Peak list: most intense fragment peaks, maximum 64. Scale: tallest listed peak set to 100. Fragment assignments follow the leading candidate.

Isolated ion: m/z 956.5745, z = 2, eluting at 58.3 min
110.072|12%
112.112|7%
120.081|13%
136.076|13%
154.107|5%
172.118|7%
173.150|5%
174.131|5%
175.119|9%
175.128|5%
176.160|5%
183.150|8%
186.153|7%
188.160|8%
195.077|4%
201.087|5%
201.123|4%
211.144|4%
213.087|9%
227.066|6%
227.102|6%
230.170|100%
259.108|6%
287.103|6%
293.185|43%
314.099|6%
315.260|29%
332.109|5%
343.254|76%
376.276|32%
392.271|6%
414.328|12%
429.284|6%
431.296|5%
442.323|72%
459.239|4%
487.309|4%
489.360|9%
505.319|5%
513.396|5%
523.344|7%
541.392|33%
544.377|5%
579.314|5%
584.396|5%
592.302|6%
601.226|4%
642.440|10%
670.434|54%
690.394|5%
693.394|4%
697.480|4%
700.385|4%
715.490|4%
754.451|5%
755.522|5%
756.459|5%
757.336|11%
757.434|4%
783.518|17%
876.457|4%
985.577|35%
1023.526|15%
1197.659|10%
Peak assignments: 376.28 (y1), 489.36 (y2), 715.49 (y4), 343.25 (b1), 442.32 (b2), 541.39 (b3), 670.43 (b4), 783.52 (b5), 985.58 (b7), 1197.66 (b9), 584.40 (y3-H2O), 697.48 (y4-H2O), 315.26 (a1), 414.33 (a2), 513.40 (a3), 642.44 (a4), 755.52 (a5), 201.12 (internal IS), 213.09 (internal DP), 230.17 (intact tag)
Best hit: (tmt)-LVVEISDPDLP(ox)LK(tmt) (prob. 75%)
Neutral mass: 1911.134 Da

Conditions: The sample was taken from Mus musculus. Sample details: strain: C57BL/6 background; material: tibialis anterior muscle; health: mixed: healthy and Duchenne muscular dystrophy models; time: 80 weeks of age; multiplexed genotypes: wild type, mdx, mdx52 (3 mice each); fraction: IEF fraction 19. The protease used was trypsin. MS2 spectra: HCD, acquired on Q Exactive.